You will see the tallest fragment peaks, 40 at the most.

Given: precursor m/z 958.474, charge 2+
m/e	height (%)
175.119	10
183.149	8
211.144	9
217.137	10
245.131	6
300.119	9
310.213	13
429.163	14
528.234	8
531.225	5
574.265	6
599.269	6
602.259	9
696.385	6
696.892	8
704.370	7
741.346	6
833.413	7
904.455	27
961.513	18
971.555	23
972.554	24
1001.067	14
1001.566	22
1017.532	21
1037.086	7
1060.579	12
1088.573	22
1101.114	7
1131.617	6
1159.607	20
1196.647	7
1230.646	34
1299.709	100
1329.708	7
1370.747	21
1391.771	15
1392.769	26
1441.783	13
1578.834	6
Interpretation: SAPSDEVAAAIAELNASGSR (prob. 90%)
Calculated monoisotopic mass: 1914.9283 Da; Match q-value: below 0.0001; From protein: Phenolphthiocerol/phthiocerol polyketide synthase subunit C (ppsC, P96202); Residues: 1835-1854; Species: Mycobacterium tuberculosis; Residues the ladder does not order: S1-E6, L14-S19
Marked peaks: {"y1": 175.119, "internal PSD": 300.119, "internal PSDE": 429.163, "internal PSDEV": 528.234, "y6-NH3": 574.265, "internal PSDEVA": 599.269, "y7": 704.370, "y8": 833.413, "y9": 904.455, "y10": 1017.532, "y11": 1088.573, "y12": 1159.607, "y13": 1230.646, "y14": 1329.708}

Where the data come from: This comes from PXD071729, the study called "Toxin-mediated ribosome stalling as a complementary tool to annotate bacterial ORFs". Sample species: Mycobacterium tuberculosis H37Rv. Digested with trypsin. Data acquired on Orbitrap Eclipse.